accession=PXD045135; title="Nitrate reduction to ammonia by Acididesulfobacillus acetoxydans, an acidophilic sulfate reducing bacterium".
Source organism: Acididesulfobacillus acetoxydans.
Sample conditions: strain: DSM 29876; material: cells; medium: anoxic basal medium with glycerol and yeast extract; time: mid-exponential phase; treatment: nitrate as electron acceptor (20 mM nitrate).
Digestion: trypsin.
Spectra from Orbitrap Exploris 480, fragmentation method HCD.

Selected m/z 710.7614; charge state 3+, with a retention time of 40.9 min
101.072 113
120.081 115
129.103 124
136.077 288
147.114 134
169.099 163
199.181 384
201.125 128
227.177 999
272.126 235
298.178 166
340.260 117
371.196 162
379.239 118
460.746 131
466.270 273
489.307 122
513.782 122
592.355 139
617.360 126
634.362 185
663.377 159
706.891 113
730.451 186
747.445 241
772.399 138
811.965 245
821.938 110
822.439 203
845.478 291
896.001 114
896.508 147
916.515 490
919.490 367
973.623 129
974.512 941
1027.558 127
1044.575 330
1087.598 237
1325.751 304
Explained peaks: {"imm(Q)": 101.072, "y1-H2O": 129.103, "y1": 147.114, "int PA": 169.099, "a2": 199.181, "y4-NH3 2+": 201.125, "b2": 227.177, "int PLS": 298.178, "b3": 340.260, "int IPAP": 379.239, "int PAPLS": 466.270, "y5": 489.307, "y10-H2O 2+": 513.782, "y6": 617.360, "y13 2+": 663.377, "y14 2+": 706.891, "y7": 730.451, "y16 2+": 811.965, "y8": 845.478, "y18 2+": 896.001, "y18 2+ iso1": 896.508, "y9": 916.515, "b10": 973.623, "y10-NH3": 1027.558, "y10": 1044.575, "y13": 1325.751}
Top hit: LLIPAPLSPALQADLQATAVK - 99%
Chemical formula: C98H168N24O28 | Calculated monoisotopic mass: 2129.2460 Da | Cleavages seen: 13 of 20 | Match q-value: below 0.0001 | Organism: Acididesulfobacillus acetoxydans | Neutral mass: 2129.262 Da